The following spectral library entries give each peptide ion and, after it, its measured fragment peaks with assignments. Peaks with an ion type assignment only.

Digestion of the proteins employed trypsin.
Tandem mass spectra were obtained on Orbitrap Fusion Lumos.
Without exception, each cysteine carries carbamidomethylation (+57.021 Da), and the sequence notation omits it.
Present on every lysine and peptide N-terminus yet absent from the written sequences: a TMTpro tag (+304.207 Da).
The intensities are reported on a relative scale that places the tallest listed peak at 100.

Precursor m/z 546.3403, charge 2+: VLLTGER
> 788.520 : 15 = b5
> 731.498 : 26 = b4
> 688.397 : 55 = y6
> 671.373 : 11 = y6-NH3
> 630.450 : 75 = b3
> 575.315 : 18 = y5
> 558.287 : 15 = y5-NH3
> 537.336 : 19 = precursor-H2O++
> 517.366 : 100 = b2
> 462.230 : 22 = y4
> 445.203 : 32 = y4-NH3
> 404.282 : 82 = b1
> 376.286 : 22 = a1
> 361.183 : 17 = y3
> 344.156 : 26 = y3-NH3
> 305.214 : 36 = whole tag
> 287.134 : 9 = y2-NH3
> 175.119 : 95 = y1
> 158.092 : 21 = y1-NH3
Reliability: firm, 99%

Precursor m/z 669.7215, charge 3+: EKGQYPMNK
> 1442.793 : 4 = b7
> 1214.700 : 18 = b5
> 1186.706 : 9 = a5
> 1141.598 : 6 = y7
> 1051.627 : 13 = b4
> 956.518 : 15 = y5
> 793.454 : 100 = y4
> 787.454 : 11 = y8++
> 779.418 : 12 = b8++ 13C
> 778.922 : 8 = b8++
> 721.898 : 12 = b7++
> 696.404 : 16 = y3
> 664.047 : 13 = precursor-NH3+++
> 607.852 : 53 = b5++
> 565.362 : 39 = y2
> 526.322 : 61 = b4++
> 462.292 : 7 = b3++
> 451.319 : 35 = y1
> 434.257 : 14 = b1
> 433.781 : 4 = b2++
> 397.231 : 7 = y4++
> 305.214 : 22 = whole tag
Reliability: firm, 99%

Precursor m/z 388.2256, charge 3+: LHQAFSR
> 608.313 : 38 = y5
> 555.356 : 26 = b2
> 480.256 : 31 = y4
> 418.297 : 75 = b1
> 409.221 : 21 = y3
> 390.303 : 30 = a1
> 382.552 : 19 = precursor-NH3+++
> 305.214 : 100 = whole tag
> 110.071 : 66 = imm. H
Reliability: firm, 98%